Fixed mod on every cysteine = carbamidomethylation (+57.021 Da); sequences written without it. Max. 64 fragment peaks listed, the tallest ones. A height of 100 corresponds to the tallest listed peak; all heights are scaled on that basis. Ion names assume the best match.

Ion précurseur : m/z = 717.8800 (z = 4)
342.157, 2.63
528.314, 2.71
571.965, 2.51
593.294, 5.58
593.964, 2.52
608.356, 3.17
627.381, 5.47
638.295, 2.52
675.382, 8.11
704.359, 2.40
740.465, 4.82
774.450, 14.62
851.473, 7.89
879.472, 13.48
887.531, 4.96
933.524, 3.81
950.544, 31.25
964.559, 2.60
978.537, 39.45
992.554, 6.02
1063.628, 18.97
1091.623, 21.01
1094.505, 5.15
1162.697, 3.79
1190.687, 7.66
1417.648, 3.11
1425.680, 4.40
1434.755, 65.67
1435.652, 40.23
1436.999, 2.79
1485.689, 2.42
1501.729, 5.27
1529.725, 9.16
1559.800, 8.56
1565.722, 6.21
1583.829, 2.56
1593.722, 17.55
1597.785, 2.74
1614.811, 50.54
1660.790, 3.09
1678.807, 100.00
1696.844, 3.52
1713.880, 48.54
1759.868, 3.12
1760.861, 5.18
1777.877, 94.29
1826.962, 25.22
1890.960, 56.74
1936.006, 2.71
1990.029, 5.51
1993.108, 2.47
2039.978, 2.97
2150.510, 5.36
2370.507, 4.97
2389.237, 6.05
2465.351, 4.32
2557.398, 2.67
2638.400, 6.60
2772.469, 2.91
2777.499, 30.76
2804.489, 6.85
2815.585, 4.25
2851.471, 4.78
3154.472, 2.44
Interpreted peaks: 593.29 y_16+++; 608.36 b_5; 638.30 y_5; 851.47 a_8; 879.47 b_8; 933.52 b_17-NH3++; 950.54 a_9; 978.54 b_9; 1063.63 a_10; 1091.62 b_10; 1162.70 a_11; 1190.69 b_11; 1425.68 y_12; 1434.76 precursor++; 1501.73 y_14-CH4SO; 1565.72 y_14; 1614.81 y_15-CH4SO; 1660.79 y_15-H2O; 1678.81 y_15; 1713.88 y_16-CH4SO; 1759.87 y_16-H2O; 1760.86 y_16-NH3; 1777.88 y_16; 1826.96 y_17-CH4SO; 1890.96 y_17; 1990.03 y_18; 2389.24 y_22
Assignment: GFFKKGDVVIVLT[-18.0106]GWRPGSGFTNTM[+15.9949]R
How sure: long shot, 25%
Next best: GFFKKGDVVIVLTGWRPGS[-18.0106]GFTNTM[+15.9949]R, long shot, 10%; another sequence or form, likely, 65%
The peaks do not settle the modification site.
Precursor neutral mass: 2867.491 Da

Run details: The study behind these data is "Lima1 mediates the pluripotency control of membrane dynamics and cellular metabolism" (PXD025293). Sample species: Mus musculus. Enzyme: trypsin. Run on timsTOF Pro. The peak lists were processed by MaxQuant, which moves fragments of known charge to their 1+ m/z.